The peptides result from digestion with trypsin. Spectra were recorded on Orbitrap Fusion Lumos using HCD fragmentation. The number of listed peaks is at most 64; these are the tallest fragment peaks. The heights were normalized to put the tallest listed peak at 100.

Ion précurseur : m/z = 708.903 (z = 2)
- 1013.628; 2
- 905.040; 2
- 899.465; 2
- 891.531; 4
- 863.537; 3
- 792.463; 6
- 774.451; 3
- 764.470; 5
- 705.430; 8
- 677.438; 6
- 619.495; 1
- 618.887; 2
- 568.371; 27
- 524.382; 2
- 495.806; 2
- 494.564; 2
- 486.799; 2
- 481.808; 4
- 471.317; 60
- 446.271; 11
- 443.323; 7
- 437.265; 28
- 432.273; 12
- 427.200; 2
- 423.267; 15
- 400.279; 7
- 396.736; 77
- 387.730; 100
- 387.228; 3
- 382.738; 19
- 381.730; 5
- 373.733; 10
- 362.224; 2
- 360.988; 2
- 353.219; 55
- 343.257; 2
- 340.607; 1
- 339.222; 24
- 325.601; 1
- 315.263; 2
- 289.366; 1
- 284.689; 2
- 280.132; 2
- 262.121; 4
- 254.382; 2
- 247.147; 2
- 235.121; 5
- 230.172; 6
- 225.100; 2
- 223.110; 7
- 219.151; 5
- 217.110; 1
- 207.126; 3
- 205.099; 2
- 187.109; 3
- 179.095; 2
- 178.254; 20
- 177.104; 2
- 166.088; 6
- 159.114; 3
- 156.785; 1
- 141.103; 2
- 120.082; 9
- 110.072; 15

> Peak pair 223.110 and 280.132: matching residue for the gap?
The gap equals 57.022 and corresponds to glycine (G), which has a residue mass of 57.021.

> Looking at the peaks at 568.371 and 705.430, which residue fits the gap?
Here the gap is 137.059, a match for histidine (H) with its residue mass of 137.059.

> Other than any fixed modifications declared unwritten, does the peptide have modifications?
Yes, it carries a TMT 6/10/11-plex tag on the N-terminus.

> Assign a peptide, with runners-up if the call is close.
(+229.16)-IGAPHSVVFGGF, 0.99

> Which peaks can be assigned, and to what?
imm(H) (110.072); imm(F) (120.082); internal-SV-CO (159.114); y1 (166.088); internal-SV (187.109); y2-H2O (205.099); internal-PH-CO (207.126); internal-VF-CO (219.151); y2 (223.110); internal-HS (225.100); whole tag (230.172); internal-PH (235.121); internal-VF (247.147); y3-H2O (262.121); y3 (280.132); a1 (315.263); b1 (343.257); b6-H2O^2+ (387.730); b6^2+ (396.736); b2 (400.279); y4 (427.200); b7-H2O^2+ (437.265); a3 (443.323); b7^2+ (446.271); b3 (471.317); b8-H2O^2+ (486.799); b8^2+ (495.806); b4 (568.371); a5 (677.438); b5 (705.430); a6 (764.470); b6-H2O (774.451); b6 (792.463); a7 (863.537); b7 (891.531)

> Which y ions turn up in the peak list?
y1, y2, y3 and y4.

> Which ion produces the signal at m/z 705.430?
m/z 705.430 is identified as b5, representing the first 5 residues (IGAPH), charge 1+.

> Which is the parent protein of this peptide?
Acetyl-coenzyme A synthetase (acsA, B8FTY5), residues 155 to 166.